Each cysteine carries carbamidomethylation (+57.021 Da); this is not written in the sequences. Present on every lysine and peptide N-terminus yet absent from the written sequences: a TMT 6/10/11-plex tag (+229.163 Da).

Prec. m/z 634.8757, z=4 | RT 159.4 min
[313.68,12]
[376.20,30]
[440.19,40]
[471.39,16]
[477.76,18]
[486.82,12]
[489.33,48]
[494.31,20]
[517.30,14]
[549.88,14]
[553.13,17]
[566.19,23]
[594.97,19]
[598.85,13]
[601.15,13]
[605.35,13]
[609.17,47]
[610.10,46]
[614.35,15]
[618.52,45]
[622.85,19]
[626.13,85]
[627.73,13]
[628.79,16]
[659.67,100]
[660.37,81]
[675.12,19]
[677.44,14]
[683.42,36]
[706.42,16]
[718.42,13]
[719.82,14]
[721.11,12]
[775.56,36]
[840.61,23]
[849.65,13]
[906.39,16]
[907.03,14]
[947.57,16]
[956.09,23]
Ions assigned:
mz,ion
376.20,y1 +K
489.33,y2 +L
626.13,y3 +H
313.68,y3^2
549.88,y7^2
618.52,y8^2 +H
675.12,y9^2 +L
718.42,y10^2 +S
775.56,y11^2 +N
471.39,b2 +QL
594.97,b9^2
719.82,b11^2 +LH
956.09,b15^2
906.39,b14^2 or y13^2
Sequence: QLPASNFNSLHFLIVHLK
P(correct): 99%
Other possibilities: none close
PTMs: only the fixed ones
Error: +0.2 ppm
Explained intensity: 37%
Backbone bonds with an ion: 9 of 17
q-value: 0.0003
Taxon: Homo sapiens

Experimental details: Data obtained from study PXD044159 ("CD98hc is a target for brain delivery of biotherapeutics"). This sample is of Homo sapiens origin. Proteins were digested with trypsin. How were the spectra acquired? On Orbitrap Fusion, using CID. Fragments were measured at unit resolution, so match them within 0.5 m/z.